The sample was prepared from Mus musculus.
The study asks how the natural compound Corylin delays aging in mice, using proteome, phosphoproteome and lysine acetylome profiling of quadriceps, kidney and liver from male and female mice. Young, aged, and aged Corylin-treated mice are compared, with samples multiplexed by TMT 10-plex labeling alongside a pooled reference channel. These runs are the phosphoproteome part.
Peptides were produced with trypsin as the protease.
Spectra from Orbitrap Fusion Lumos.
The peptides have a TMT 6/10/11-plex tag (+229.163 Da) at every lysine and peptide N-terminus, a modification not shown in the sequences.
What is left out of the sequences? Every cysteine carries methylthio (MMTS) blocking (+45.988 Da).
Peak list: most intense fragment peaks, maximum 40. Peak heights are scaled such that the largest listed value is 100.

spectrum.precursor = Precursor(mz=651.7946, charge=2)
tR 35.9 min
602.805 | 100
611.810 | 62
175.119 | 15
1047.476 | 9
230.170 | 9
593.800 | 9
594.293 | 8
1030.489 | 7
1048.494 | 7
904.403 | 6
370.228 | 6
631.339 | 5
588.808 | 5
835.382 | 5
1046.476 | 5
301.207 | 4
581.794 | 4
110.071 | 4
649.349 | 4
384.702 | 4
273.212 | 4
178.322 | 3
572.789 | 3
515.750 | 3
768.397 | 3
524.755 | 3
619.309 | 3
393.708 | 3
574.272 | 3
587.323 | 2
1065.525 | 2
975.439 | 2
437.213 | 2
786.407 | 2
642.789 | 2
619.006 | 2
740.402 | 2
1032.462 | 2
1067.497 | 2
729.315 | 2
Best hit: AS[Phospho]FNHFDR (confidence 99%)
PTMs: phosphorylation on S2 | Formula: C52[13C]4H81N15[15N]O18P | Error: -0.8 ppm | Backbone bonds with an ion: 5 of 7 | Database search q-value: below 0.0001 | Neutral mass: 1301.575 Da | Stretches of unproven order: F3-N4, F6-D7
Identified fragments: 602.81 is precursor-98^2, 175.12 is y1, 230.17 is whole tag, 1030.49 is b7-98, 904.40 is y7-98, 370.23 is b2-98, 631.34 is b4-98, 835.38 is y6, 301.21 is b1, 110.07 is imm H, 384.70 is b5-98^2, 273.21 is a1, 515.75 is b7-98^2, 768.40 is b5-98, 574.27 is y4, 437.21 is y3, 642.79 is precursor-18^2, 729.32 is b4